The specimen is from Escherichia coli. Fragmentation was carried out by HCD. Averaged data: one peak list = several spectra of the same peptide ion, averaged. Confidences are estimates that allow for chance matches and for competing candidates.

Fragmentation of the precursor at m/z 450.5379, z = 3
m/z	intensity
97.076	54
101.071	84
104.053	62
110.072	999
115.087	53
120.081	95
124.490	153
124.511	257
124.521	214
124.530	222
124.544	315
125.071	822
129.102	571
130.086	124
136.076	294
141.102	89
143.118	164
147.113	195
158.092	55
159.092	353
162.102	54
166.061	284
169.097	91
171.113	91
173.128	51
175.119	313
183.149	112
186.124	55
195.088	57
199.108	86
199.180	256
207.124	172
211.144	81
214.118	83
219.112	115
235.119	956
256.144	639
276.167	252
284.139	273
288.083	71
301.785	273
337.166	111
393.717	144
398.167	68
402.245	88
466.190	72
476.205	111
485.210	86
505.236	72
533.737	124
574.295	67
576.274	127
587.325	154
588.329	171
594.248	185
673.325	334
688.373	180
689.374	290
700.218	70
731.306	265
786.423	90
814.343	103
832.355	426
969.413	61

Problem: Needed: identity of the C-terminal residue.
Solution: Arginine, i.e. R.

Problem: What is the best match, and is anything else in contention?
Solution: PWPHTHQC[+57.0215]MR
Assignment confidence: firm

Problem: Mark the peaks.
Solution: 175.119 y1, 466.190 y3, 594.248 y4, 731.306 y5, 832.355 y6, 969.413 y7, 485.210 y7 2+, 533.737 y8 2+, 284.139 b2, 158.092 y1-NH3, 814.343 y6-H2O, 476.205 y7-H2O 2+, 256.144 a2, 101.071 Q immonium, 104.053 M immonium, 110.072 H immonium, 159.092 W immonium